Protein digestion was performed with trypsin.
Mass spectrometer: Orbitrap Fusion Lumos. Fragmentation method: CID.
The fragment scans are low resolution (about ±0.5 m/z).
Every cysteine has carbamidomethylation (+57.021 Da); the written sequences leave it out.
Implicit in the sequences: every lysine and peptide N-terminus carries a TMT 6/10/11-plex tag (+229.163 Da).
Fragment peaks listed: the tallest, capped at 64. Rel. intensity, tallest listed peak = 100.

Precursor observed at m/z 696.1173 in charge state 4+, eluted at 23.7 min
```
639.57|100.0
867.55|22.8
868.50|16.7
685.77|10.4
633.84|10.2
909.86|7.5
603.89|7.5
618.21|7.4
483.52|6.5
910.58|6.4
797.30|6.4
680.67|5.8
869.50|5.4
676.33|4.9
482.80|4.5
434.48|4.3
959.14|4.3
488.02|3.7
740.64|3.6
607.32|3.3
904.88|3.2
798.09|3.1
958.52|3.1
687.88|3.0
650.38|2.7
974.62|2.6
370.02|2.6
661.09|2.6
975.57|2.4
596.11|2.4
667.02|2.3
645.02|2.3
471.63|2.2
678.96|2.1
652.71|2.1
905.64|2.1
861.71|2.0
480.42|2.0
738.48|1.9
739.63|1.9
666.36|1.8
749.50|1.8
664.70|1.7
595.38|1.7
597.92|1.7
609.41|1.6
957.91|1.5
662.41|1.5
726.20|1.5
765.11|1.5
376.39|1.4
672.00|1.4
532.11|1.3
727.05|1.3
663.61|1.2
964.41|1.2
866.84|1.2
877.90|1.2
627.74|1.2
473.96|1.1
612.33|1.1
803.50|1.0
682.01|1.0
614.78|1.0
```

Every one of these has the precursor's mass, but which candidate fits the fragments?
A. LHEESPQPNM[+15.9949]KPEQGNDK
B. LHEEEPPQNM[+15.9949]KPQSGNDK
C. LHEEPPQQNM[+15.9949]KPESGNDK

LHEEEPPQNM[+15.9949]KPQSGNDK (B). Ion types: b and y; matched: 12 for A, 25 for B and 16 for C.

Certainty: very high, 99%
Labelled peaks:
y7+	974.62
b5+	867.55